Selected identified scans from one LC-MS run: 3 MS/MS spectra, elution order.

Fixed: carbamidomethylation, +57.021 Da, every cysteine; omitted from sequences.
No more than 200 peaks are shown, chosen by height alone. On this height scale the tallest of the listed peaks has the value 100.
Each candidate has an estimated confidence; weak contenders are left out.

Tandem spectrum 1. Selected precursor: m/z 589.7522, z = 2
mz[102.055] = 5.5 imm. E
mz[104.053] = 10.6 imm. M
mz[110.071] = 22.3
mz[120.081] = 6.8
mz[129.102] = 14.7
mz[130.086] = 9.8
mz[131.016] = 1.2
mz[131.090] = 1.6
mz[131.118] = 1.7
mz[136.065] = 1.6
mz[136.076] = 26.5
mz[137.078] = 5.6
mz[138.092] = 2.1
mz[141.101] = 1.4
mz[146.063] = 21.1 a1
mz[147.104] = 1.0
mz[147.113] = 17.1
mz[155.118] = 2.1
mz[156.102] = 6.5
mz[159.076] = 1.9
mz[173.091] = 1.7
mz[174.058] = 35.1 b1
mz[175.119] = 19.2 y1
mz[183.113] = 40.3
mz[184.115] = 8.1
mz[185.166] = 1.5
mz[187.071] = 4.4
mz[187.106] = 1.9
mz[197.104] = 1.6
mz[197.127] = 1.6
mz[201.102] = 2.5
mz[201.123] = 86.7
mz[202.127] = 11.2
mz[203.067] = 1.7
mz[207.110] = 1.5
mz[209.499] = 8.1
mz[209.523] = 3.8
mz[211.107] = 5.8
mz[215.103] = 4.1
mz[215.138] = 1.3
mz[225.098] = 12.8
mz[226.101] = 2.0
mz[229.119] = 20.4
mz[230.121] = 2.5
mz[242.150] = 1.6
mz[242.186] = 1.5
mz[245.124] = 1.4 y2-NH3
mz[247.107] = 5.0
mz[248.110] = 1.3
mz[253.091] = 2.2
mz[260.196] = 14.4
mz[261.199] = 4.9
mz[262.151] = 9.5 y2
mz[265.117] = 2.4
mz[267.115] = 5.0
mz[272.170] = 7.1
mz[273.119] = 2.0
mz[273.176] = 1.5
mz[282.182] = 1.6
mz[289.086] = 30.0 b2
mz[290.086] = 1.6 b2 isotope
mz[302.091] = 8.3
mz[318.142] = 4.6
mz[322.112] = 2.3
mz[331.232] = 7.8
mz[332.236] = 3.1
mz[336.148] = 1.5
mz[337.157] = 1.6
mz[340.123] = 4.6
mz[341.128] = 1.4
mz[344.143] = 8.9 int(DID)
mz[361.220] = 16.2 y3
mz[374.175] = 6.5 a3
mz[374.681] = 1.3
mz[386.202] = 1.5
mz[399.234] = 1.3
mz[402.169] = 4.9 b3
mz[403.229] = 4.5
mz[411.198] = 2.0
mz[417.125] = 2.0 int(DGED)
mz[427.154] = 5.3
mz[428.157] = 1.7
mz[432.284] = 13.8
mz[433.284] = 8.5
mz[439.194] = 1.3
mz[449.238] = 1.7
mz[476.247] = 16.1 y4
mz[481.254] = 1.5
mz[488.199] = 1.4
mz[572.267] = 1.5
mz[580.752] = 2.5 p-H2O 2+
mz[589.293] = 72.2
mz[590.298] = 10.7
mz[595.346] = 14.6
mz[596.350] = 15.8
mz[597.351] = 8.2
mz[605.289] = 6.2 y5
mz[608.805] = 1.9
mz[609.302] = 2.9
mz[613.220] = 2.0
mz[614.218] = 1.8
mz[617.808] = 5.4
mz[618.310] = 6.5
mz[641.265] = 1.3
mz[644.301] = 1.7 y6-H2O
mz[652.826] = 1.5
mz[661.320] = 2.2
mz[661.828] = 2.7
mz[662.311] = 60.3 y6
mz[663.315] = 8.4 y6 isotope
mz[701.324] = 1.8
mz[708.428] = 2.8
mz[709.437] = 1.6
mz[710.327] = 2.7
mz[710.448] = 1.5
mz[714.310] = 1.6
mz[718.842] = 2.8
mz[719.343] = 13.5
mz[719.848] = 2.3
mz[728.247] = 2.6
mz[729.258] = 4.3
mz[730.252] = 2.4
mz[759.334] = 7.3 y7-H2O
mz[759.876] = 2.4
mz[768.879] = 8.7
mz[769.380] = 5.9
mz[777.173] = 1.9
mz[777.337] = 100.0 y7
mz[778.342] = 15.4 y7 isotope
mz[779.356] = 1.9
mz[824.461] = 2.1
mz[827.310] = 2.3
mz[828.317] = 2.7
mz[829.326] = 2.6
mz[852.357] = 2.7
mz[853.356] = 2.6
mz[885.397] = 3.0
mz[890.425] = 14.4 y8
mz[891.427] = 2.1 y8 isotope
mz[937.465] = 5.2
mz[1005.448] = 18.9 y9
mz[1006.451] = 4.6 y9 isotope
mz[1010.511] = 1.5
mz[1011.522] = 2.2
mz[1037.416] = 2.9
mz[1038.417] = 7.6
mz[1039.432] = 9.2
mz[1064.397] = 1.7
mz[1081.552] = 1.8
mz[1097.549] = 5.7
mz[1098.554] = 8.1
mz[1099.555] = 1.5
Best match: (+42.01)-MDIDGEDVSR [99%]
Looks chimeric with: EVVDSHSDADIYTALK/3 at m/z 588.29, with 147.113: y1; 229.119: b2; 260.196: y2; 331.232: y3; 432.284: y4; 595.346: y5; 708.428: y6

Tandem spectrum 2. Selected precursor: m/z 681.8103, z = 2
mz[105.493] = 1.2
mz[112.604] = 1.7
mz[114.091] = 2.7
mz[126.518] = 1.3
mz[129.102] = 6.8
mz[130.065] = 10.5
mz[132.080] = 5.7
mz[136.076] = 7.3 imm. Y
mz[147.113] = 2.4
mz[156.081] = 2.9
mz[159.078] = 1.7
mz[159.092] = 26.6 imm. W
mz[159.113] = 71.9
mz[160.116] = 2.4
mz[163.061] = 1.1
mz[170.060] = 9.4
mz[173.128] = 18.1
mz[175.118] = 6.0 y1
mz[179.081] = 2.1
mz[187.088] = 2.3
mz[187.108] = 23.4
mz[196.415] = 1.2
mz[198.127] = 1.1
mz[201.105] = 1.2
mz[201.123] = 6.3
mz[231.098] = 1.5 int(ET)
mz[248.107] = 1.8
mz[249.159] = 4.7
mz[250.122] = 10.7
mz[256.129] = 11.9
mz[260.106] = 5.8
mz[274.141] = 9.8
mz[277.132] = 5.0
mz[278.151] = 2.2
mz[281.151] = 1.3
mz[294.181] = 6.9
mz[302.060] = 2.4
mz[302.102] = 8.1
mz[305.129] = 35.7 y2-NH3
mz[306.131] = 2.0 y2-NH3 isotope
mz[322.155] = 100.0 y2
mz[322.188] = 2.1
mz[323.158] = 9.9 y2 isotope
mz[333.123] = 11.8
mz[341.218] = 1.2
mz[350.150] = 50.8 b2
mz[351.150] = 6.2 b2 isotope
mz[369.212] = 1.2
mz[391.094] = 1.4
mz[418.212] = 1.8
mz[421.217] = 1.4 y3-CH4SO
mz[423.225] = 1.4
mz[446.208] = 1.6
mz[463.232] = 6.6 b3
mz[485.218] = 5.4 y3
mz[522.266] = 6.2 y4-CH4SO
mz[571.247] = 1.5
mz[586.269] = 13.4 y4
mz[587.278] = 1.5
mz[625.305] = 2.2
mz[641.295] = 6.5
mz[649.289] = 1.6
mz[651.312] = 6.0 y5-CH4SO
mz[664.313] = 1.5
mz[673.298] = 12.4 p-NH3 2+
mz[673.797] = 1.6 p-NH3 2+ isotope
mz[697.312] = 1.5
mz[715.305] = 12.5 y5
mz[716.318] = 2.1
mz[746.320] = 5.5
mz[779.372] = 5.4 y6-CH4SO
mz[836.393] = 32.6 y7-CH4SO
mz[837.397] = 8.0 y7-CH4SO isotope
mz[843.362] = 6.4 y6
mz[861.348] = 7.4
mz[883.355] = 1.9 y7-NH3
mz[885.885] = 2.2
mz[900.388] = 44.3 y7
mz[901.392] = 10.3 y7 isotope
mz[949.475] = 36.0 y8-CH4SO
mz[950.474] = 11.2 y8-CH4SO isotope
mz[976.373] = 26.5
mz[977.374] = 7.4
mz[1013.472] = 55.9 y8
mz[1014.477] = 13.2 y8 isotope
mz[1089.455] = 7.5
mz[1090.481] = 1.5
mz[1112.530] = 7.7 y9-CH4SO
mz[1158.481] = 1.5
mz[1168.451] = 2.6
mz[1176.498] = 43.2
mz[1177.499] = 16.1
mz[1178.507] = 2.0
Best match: WYLGQETYM(+15.99)R [99%]

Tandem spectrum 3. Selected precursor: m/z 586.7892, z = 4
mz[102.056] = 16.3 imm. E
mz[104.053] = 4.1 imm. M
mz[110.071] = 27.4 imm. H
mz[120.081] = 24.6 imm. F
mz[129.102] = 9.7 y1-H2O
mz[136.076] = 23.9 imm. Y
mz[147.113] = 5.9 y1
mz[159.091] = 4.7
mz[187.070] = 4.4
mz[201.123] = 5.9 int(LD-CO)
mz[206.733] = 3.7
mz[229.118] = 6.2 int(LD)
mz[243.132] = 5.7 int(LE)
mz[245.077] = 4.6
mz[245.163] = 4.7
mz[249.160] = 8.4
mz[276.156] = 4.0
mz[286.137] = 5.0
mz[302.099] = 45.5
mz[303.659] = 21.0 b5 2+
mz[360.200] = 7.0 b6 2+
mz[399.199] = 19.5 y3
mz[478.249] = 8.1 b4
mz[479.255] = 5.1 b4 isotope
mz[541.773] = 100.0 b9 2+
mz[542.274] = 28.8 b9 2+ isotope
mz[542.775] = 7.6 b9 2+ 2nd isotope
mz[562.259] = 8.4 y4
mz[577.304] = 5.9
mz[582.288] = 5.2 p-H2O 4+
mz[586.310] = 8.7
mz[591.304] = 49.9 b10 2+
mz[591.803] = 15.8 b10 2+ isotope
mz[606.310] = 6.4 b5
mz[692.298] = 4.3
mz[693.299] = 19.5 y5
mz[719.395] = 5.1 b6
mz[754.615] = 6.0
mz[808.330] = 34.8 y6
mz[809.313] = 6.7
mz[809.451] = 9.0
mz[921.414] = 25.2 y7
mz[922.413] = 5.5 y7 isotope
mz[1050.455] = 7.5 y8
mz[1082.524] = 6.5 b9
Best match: RPSHQLFTDVLELDMYHDK [99%]

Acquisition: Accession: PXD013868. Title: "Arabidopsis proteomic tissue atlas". The sample comes from Arabidopsis thaliana. Sample details: strain: Columbia-0; genotype: wild type. The digesting enzyme was trypsin. The mass spectrometer used was Q Exactive HF, with HCD as the fragmentation method.